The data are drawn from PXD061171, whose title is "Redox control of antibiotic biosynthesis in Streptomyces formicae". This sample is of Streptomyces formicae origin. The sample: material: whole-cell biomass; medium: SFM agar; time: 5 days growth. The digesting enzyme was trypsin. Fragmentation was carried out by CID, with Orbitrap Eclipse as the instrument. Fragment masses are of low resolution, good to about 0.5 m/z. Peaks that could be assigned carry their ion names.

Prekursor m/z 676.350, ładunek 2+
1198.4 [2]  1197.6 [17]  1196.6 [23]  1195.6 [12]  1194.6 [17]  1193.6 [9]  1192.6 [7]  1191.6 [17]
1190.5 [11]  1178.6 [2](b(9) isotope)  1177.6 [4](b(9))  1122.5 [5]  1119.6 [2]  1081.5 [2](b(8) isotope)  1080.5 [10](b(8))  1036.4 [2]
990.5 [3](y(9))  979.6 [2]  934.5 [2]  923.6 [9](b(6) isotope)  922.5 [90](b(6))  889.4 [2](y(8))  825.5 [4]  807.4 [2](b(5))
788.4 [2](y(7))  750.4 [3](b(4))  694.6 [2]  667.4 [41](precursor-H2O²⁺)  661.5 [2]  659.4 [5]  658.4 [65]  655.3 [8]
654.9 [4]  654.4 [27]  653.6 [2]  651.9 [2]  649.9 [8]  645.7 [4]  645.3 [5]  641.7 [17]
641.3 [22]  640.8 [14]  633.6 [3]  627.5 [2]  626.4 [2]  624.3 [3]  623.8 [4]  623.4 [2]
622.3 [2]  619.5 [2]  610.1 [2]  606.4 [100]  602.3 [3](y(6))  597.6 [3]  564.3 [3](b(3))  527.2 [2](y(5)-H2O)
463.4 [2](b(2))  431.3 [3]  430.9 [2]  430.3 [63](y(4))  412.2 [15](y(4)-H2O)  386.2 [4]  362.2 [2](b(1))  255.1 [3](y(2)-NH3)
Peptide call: (+304.21)-GTTWGN(+0.98)GTPR
P(correct): 99%
Calculated mass: 1350.6853 Da; Explained intensity: 37%; Backbone bonds with an ion: 8 of 9; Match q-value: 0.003; From protein: Putative secreted protein (KY5_0172, A0A291Q0G6); Protein positions: 271-280; Species: Streptomyces formicae; Stretches of unproven order: G7-T8